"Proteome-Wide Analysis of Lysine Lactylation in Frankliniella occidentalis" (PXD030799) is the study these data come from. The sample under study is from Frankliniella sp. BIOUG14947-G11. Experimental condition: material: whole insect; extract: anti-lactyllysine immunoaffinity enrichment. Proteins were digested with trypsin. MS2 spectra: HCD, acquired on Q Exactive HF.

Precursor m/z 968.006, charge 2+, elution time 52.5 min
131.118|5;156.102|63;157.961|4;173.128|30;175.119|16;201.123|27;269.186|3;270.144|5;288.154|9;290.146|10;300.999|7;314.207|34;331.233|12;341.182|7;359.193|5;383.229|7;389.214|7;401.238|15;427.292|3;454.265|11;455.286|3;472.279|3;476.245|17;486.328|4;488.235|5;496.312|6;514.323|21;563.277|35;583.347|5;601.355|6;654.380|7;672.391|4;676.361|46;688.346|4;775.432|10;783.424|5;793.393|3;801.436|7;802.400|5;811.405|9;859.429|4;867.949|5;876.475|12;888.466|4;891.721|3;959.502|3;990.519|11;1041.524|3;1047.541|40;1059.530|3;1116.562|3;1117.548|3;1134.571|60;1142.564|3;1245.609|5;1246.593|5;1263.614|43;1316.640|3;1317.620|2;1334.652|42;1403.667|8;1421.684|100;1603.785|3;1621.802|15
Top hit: SLLK(+72.02)SAESGNTVLSSVDR
Posterior probability: 90%
Other contenders: n/a
Molecular formula: C80H139N23O32
Cleavages seen: 16 of 17
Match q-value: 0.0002
Identified fragments: 173.128 -> a2+ | 175.119 -> y1+ | 201.123 -> b2+ | 270.144 -> internal-K(+72.02)S-H2O | 288.154 -> internal-K(+72.02)S | 290.146 -> y2+ | 314.207 -> b3+ | 341.182 -> internal-K(+72.02)SA-H2O | 359.193 -> internal-K(+72.02)SA | 383.229 -> internal-LK(+72.02)S-H2O | 389.214 -> y3+ | 401.238 -> internal-LK(+72.02)S | 427.292 -> internal-LLK(+72.02) | 472.279 -> internal-LK(+72.02)SA | 476.245 -> y4+ | 486.328 -> a4+ | 488.235 -> internal-K(+72.02)SAE | 496.312 -> b4-H2O+ | 514.323 -> b4+ | 563.277 -> y5+ | 583.347 -> b5-H2O+ | 601.355 -> b5+ | 654.380 -> b6-H2O+ | 672.391 -> b6+ | 676.361 -> y6+ | 775.432 -> y7+ | 783.424 -> b7-H2O+ | 801.436 -> b7+ | 802.400 -> y15-H2O++ | 811.405 -> y15++ | 859.429 -> y16-NH3++ | 867.949 -> y16++ | 876.475 -> y8+ | 888.466 -> b8+ | 990.519 -> y9+ | 1041.524 -> b10-H2O+ | 1047.541 -> y10+ | 1059.530 -> b10+ | 1116.562 -> y11-H2O+ | 1117.548 -> y11-NH3+ | 1134.571 -> y11+ | 1142.564 -> b11-H2O+ | 1245.609 -> y12-H2O+ | 1246.593 -> y12-NH3+ | 1263.614 -> y12+ | 1316.640 -> y13-H2O+ | 1317.620 -> y13-NH3+ | 1334.652 -> y13+ | 1403.667 -> y14-H2O+ | 1421.684 -> y14+ | 1603.785 -> y15-H2O+ | 1621.802 -> y15+